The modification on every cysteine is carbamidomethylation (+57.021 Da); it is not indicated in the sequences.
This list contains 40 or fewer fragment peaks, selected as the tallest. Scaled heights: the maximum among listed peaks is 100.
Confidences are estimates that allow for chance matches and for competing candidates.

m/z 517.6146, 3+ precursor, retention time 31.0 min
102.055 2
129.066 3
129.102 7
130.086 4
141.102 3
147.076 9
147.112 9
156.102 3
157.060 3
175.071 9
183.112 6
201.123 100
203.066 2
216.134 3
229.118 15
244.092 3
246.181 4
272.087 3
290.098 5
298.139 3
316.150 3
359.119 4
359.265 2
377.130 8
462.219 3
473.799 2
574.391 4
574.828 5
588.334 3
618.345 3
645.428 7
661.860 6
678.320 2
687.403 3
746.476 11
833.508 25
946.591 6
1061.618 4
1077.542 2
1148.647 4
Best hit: DLSSSDLSTASKIVK, 99%
PTMs: none | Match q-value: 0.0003 | Species: Mus musculus
Peaks accounted for: 129.102 is y1-H2O, 130.086 is y1-NH3, 147.076 is internal SS-CO, 147.112 is y1, 157.060 is internal SS-H2O, 175.071 is internal SS, 201.123 is a2, 203.066 is internal SD, 216.134 is internal SK, 229.118 is b2, 246.181 is y2, 272.087 is internal SSD-H2O, 290.098 is internal SSD, 298.139 is b3-H2O, 316.150 is b3, 359.265 is y3, 377.130 is internal SSSD, 473.799 is y9++, 574.391 is y5, 574.828 is y11++, 618.345 is y12++, 645.428 is y6, 661.860 is y13++, 746.476 is y7, 833.508 is y8, 946.591 is y9, 1061.618 is y10, 1148.647 is y11

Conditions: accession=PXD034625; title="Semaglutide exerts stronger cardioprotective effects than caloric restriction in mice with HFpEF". Species of origin: Mus musculus. Sample details: material: blood plasma. The digest was prepared with trypsin. The experiment used HCD for fragmentation.